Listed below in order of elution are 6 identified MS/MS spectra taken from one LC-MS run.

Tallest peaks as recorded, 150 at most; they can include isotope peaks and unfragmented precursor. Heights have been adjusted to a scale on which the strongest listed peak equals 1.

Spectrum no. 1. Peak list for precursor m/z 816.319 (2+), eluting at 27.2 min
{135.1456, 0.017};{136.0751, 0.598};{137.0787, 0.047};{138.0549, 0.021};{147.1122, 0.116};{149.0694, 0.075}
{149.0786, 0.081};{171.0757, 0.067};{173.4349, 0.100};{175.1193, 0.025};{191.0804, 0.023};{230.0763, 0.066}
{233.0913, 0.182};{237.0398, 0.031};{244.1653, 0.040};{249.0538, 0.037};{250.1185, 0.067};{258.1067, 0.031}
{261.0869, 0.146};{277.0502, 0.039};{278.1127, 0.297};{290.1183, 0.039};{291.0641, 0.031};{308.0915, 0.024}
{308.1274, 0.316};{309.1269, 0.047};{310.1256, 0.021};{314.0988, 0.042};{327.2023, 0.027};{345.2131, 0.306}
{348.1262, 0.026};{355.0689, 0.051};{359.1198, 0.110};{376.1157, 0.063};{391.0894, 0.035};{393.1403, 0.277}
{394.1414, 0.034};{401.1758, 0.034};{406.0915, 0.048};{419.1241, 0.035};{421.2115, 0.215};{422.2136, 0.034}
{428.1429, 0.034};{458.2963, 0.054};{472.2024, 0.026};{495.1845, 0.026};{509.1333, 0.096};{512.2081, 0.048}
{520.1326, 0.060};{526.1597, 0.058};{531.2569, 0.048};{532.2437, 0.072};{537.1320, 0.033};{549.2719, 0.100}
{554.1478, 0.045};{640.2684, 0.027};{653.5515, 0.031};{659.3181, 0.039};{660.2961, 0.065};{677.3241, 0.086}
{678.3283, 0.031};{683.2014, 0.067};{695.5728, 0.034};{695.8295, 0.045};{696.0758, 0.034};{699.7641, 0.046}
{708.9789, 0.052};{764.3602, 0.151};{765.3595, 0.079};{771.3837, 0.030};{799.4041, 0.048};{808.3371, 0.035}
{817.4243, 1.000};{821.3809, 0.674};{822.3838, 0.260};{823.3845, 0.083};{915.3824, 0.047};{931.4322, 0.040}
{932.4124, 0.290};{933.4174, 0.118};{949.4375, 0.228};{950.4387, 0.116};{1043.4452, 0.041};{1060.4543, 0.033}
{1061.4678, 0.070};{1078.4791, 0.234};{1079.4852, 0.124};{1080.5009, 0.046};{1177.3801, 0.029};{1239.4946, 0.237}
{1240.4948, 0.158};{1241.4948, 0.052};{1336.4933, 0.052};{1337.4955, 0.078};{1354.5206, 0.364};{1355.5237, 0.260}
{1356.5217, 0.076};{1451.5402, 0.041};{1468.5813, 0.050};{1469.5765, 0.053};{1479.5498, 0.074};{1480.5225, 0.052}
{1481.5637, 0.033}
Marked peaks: y1 +K 147.1122; y2 +C[+58.0055] 308.1274; y3 +L 421.2115; y4 +Q 549.2719; y5 +Q 677.3241; y6 +S 764.3602; y7 +G 821.3809; y8 +Q 949.4375; y9 +E 1078.4791; y10 +C[+58.0055] 1239.4946; y11 +D 1354.5206; y12 +N 1468.5813; b2 +YN 278.1127; b3 +D 393.1403; b4 +C[+58.0055] 554.1478; b5 +E 683.2014; y2-H2O 290.1183; y4-H2O 531.2569; y4-NH3 532.2437; y5-NH3 660.2961; y8-H2O 931.4322; y8-NH3 932.4124; y11-NH3 1337.4955; y12-NH3 1451.5402; b2-NH3 261.0869; b3-NH3 376.1157; b4-NH3 537.1320; a2 250.1185; a4 526.1597; int ND 230.0763; int DC[+58.0055]-CO 249.0538; int EQ 258.1067; int DC[+58.0055] 277.0502; int C[+58.0055]E 291.0641; int NDC[+58.0055] 391.0894; int QGSQ 401.1758; int DC[+58.0055]E 406.0915; int C[+58.0055]EQ 419.1241; int NDC[+58.0055]E 520.1326; imm Y 136.0751; imm Y 13C 137.0787; y2 13C 309.1269; y2 13C2 310.1256; b3 13C 394.1414; y3 13C 422.2136; y5 13C 678.3283; y6 13C 765.3595; y7 13C 822.3838; y7 13C2 823.3845; y8-NH3 13C 933.4174; y8 13C 950.4387; y9 13C 1079.4852; y9 13C2 1080.5009; y10 13C 1240.4948; y10 13C2 1241.4948; y11 13C 1355.5237; y11 13C2 1356.5217; y12 13C 1469.5765
Leading candidate: YNDC[+58.0055]EQGSQQLC[+58.0055]K
How sure: 90%

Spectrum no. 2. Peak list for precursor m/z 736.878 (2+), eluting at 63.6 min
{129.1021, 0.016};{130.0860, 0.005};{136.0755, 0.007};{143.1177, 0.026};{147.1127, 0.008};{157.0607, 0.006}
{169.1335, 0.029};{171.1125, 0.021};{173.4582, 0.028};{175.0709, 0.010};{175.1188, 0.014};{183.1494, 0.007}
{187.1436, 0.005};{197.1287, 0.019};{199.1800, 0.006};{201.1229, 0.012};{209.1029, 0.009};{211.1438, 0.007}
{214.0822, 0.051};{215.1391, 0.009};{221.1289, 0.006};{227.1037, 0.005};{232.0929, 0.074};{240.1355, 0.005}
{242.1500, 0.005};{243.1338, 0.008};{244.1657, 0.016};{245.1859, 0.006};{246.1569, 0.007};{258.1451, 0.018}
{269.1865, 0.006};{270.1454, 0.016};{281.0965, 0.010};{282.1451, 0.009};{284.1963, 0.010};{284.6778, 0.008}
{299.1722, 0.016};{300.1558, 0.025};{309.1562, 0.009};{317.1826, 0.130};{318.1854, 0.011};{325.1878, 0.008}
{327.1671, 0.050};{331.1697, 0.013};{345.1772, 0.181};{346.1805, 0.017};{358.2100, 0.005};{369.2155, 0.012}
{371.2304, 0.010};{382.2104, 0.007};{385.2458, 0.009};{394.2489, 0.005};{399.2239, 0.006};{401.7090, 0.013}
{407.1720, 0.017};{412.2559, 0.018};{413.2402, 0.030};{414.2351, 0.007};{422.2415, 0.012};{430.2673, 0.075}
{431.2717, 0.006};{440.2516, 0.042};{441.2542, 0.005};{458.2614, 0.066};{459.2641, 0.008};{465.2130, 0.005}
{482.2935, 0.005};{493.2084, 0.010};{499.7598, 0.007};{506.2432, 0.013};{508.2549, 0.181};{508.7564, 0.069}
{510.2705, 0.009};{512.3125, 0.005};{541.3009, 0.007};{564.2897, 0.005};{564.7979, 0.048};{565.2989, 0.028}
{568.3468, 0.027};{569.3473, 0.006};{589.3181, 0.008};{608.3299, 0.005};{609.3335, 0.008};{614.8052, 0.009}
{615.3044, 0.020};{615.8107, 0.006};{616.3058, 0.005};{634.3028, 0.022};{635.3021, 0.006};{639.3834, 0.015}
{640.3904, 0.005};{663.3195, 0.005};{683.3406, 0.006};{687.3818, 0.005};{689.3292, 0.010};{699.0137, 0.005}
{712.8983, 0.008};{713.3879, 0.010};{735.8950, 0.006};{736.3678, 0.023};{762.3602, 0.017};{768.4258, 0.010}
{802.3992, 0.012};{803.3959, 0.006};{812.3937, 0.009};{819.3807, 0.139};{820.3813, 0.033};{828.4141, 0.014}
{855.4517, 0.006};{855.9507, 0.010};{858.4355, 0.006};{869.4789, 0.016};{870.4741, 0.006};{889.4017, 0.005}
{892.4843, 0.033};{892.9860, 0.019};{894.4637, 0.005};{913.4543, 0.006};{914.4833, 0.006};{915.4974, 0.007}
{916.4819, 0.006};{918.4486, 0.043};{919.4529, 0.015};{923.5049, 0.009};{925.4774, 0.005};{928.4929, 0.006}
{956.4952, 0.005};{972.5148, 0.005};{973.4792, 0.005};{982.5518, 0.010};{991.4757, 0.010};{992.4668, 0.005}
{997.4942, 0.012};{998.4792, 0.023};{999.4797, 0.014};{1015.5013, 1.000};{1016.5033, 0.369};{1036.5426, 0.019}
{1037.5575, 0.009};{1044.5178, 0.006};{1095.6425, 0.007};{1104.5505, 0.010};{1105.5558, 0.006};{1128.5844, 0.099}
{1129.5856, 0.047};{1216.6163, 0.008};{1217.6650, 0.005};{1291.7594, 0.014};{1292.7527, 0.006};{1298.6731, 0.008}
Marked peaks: y1 +R 175.1188; y2 +A 246.1569; y3 +C[+58.0055] 407.1720; y4 +V 506.2432; y5 +Q 634.3028; y6 +Q 762.3602; y7 +G 819.3807; y8 +V 918.4486; y9 +P 1015.5013; y9++ 508.2549; y10 +L 1128.5844; y10++ 564.7979; b2 +SS 175.0709; b3 +G 232.0929; b4 +L 345.1772; b5 +L 458.2614; y9-NH3 998.4792; b2-H2O 157.0607; b3-H2O 214.0822; b4-H2O 327.1671; b5-H2O 440.2516; a4 317.1826; a5 430.2673; int GL-CO 143.1177; int PV-CO 169.1335; int GL 171.1125; int LP-CO 183.1494; int PV 197.1287; int LP 211.1438; int SGL-H2O 240.1355; int SGL 258.1451; int GLL 284.1963; int SGLL 371.2304; int PVGQ 382.2104; int PVGQQ 510.2705; int PVGQQV 609.3335; a4 13C 318.1854; b4 13C 346.1805; a5 13C 431.2717; b5-H2O 13C 441.2542; b5 13C 459.2641; y9++ 13C 508.7564; y10++ 13C 565.2989; y5 13C 635.3021; y7 13C 820.3813; y8 13C 919.4529; y9-NH3 13C 999.4797; y9 13C 1016.5033; y10 13C 1129.5856
Leading candidate: SSGLLPVGQQVC[+58.0055]AR
How sure: 90%

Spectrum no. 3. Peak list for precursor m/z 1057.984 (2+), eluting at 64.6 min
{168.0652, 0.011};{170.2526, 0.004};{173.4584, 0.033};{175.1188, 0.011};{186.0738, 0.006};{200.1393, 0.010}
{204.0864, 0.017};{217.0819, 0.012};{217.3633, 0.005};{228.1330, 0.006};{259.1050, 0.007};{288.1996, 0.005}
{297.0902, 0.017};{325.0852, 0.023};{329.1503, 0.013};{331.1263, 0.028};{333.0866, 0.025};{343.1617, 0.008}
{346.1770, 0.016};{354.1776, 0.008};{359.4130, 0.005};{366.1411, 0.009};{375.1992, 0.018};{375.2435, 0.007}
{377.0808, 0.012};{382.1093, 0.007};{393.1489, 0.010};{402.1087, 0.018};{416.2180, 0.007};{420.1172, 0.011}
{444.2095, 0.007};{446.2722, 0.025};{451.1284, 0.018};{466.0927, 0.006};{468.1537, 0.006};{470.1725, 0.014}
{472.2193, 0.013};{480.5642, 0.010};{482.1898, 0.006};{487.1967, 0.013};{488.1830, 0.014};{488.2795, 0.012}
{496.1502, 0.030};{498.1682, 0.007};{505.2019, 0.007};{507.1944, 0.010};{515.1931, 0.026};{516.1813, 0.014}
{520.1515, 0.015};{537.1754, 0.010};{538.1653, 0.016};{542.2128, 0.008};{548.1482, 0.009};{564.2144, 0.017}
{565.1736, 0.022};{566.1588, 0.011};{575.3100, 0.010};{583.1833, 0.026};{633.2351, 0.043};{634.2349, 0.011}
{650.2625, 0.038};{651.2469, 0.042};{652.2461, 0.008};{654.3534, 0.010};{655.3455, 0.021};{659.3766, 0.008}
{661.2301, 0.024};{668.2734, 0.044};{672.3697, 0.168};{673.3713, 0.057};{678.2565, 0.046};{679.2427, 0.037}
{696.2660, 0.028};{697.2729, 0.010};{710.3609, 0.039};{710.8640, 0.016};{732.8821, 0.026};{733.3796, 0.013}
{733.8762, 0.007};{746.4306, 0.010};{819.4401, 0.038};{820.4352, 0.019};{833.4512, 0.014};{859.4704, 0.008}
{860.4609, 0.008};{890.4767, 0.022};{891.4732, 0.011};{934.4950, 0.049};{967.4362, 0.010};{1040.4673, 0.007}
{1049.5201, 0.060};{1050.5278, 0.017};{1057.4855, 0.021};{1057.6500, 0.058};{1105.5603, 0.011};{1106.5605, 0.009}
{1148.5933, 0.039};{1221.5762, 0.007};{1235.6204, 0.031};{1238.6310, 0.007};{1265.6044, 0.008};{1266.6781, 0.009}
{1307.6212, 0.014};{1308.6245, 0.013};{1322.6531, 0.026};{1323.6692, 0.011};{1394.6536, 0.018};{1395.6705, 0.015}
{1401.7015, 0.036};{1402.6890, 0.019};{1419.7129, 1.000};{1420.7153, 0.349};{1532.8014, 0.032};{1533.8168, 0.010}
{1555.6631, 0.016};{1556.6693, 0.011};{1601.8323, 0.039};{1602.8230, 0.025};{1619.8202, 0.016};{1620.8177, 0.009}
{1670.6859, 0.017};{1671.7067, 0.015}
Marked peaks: y1 +R 175.1188; y2 +I 288.1996; y4 +AS 446.2722; y6 +NV 659.3766; y8 +SS 833.4512; y9 +T 934.4950; y10 +D 1049.5201; y11 +V 1148.5933; y12 +S 1235.6204; y13 +S 1322.6531; y14 +P 1419.7129; y14++ 710.3609; y15 +I 1532.8014; y16 +S 1619.8202; b2 +YC[+58.0055] 325.0852; b3 +G 382.1093; b4 +N 496.1502; b5 +S 583.1833; b6 +I 696.2660; y14-H2O 1401.7015; y16-H2O 1601.8323; y19-H2O++ 967.4362; b5-H2O 565.1736; b5-NH3 566.1588; b6-H2O 678.2565; b6-NH3 679.2427; a2 297.0902; a4 468.1537; a6 668.2734; int DT 217.0819; int GNS 259.1050; int C[+58.0055]GN 333.0866; int C[+58.0055]GNS 420.1172; b6 13C 697.2729; y14++ 13C 710.8640; y10 13C 1050.5278; y13 13C 1323.6692; y14-H2O 13C 1402.6890; y14 13C 1420.7153; y15 13C 1533.8168; y16-H2O 13C 1602.8230; y16 13C 1620.8177
Leading candidate: YC[+58.0055]GNSIPSSVDTSSNVASIR
How sure: 90%

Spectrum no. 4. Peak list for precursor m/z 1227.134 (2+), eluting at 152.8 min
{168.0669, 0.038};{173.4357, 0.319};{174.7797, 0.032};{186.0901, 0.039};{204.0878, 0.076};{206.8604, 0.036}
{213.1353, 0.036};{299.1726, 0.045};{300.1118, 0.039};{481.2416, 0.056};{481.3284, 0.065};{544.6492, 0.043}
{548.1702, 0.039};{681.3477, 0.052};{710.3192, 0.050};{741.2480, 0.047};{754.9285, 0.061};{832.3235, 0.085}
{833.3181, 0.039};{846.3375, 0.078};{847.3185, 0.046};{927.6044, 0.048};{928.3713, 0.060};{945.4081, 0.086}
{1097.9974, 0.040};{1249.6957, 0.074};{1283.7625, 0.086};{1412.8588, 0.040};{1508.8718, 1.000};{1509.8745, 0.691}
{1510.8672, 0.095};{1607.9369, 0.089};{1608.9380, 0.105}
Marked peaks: y9 927.6044; y13 1283.7625; y16 +PGA 1508.8718; y16++ 754.9285; y17 +V 1607.9369; b2 +NA 186.0901; b3 +I 299.1726; b8 846.3375; b9 +V 945.4081; b9-NH3 928.3713; y16 13C 1509.8745; y16 13C2 1510.8672; y17 13C 1608.9380
Leading candidate: NAIDDGC[+58.0055]VVPGAGAVEVALAEALIK
How sure: 90%

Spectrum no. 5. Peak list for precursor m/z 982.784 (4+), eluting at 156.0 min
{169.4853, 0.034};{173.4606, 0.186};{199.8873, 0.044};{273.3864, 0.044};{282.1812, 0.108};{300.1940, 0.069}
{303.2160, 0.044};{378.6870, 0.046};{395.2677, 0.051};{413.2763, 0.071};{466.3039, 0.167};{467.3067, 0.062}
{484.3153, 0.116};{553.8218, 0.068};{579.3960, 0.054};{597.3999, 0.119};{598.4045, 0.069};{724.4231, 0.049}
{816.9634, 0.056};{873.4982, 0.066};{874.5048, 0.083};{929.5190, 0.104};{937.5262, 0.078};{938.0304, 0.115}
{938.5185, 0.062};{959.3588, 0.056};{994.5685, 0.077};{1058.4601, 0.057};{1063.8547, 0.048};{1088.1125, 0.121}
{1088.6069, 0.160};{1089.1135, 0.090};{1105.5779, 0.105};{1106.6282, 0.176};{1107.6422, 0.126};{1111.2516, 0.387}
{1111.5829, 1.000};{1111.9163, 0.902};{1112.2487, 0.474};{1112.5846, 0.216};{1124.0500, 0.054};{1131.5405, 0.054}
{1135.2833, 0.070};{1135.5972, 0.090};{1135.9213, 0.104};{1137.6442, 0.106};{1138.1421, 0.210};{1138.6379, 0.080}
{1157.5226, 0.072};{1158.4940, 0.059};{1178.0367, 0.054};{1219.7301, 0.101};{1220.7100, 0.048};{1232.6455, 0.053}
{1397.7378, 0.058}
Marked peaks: y2 +RK 303.2160; y9 1106.6282; y9++ 553.8218; y10 +L 1219.7301; y14++ 816.9634; y15++ +L 873.4982; y16++ +Q 937.5262; y19++ +STI 1088.1125; y20++ +V 1137.6442; y31+++ 1111.2516; b3 +LSV 300.1940; b4 +L 413.2763; b6 +LA 597.3999; b3-H2O 282.1812; b4-H2O 395.2677; b6-H2O 579.3960; b6 13C 598.4045; y16++ 13C 938.0304; y16++ 13C2 938.5185; y19++ 13C 1088.6069; y19++ 13C2 1089.1135; y9 13C 1107.6422; y31+++ 13C 1111.5829; y31+++ 13C2 1111.9163; y31+++ 13C3 1112.2487; y20++ 13C 1138.1421; y20++ 13C2 1138.6379
Leading candidate: LSVLLAPPSGSIGDC[+58.0055]SVVSTIQLADQVLPHLLEVDRK
How sure: 90%

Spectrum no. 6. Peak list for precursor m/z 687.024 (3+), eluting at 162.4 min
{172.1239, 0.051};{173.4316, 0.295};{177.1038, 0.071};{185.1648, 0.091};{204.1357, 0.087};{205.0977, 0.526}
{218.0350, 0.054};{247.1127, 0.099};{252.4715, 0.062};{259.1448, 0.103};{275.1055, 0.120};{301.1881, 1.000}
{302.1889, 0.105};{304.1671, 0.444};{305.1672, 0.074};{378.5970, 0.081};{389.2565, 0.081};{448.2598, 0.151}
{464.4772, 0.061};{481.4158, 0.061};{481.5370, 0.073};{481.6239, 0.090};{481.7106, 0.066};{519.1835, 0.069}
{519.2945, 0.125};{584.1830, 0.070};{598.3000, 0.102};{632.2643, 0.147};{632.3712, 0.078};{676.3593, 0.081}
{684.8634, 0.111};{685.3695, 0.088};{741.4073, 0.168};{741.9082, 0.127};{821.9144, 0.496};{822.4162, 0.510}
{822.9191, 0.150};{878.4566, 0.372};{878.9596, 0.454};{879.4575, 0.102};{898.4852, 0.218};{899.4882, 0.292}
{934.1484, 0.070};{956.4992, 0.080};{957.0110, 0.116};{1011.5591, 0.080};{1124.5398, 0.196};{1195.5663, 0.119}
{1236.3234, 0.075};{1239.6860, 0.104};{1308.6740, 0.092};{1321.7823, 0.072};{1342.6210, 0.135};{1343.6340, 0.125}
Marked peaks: y2 +GK 204.1357; y3 +P 301.1881; y4 +F 448.2598; y5 +A 519.2945; y6 +I 632.3712; y8 +HE 898.4852; y9 +I 1011.5591; y11 +DL 1239.6860; y12++ +E 684.8634; y13++ +L 741.4073; y14++ +C[+58.0055] 821.9144; y15++ +I 878.4566; y17++ +GV 956.4992; b2 +FG 205.0977; b3 +V 304.1671; y12-NH3++ 676.3593; a2 177.1038; int IC[+58.0055]-CO 247.1127; int IC[+58.0055] 275.1055; int C[+58.0055]LED 519.1835; y3 13C 302.1889; b3 13C 305.1672; y12++ 13C 685.3695; y13++ 13C 741.9082; y14++ 13C 822.4162; y14++ 13C2 822.9191; y15++ 13C 878.9596; y15++ 13C2 879.4575; y17++ 13C 957.0110
Leading candidate: FGVIC[+58.0055]LEDLIHEIAFPGK
How sure: 90%

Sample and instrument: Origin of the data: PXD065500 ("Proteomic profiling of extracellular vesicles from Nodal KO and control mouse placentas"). The sample comes from Mus musculus. Enzymatic digestion was performed using trypsin. MS used: Orbitrap Fusion.